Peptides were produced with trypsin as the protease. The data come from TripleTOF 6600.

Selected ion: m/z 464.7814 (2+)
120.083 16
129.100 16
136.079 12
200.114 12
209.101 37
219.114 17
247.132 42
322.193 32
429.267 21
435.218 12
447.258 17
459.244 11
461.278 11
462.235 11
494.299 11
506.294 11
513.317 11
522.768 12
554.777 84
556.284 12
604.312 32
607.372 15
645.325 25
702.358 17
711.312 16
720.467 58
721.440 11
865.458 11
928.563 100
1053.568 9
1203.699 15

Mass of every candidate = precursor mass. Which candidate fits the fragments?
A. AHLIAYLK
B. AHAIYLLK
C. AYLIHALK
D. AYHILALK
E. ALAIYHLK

A: AHLIAYLK.

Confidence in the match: 0.95
Labelled peaks: 136.08: imm. Y; 209.10: b2; 322.19: b3; 429.27: y7^2+; 461.28: internal LIAY; 494.30: y4; 607.37: y5; 720.47: y6; 928.56: parent